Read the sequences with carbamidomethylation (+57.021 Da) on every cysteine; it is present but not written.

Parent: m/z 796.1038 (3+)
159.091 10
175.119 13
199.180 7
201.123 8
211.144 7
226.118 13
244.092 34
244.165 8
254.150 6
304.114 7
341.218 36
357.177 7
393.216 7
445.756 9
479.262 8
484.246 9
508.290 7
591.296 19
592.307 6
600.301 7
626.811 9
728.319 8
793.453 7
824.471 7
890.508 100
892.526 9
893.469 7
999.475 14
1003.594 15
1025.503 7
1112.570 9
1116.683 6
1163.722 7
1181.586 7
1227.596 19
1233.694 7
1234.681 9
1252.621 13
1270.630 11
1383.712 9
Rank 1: TSSSDHLSLALSAIIPTAIGIYR
Reliability: 0.90
Modified residues: none
Formula: C106H176N28O34
Theoretical neutral mass: 2385.2904 Da
Precursor error: -0.3 ppm
Share of listed intensity explained: 54%
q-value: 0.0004
Observed mass: 2385.290 Da
Residues whose order the peaks leave open: T1-L7, S8-A10, T17-I19, G20-Y22
Assignments: [(175.119, "y1"), (508.290, "y4"), (793.453, "y7"), (890.508, "y8"), (445.756, "y8^2"), (1003.594, "y9"), (1116.683, "y10"), (728.319, "b7"), (999.475, "b10"), (1112.570, "b11"), (600.301, "b12^2"), (1270.630, "b13"), (1383.712, "b14"), (1181.586, "b12-H2O"), (591.296, "b12-H2O^2"), (1252.621, "b13-H2O"), (626.811, "b13-H2O^2"), (201.123, "internal-LS"), (211.144, "internal-IP")]

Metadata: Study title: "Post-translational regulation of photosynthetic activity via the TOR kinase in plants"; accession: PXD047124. This one is from Nicotiana benthamiana. Sample conditions: material: leaf; treatment: biotin labelling; time: 30 min; extract: streptavidin enrichment of biotinylated proteins. The digestion used trypsin. Mass spectrometer: Q Exactive. Fragmentation method: HCD.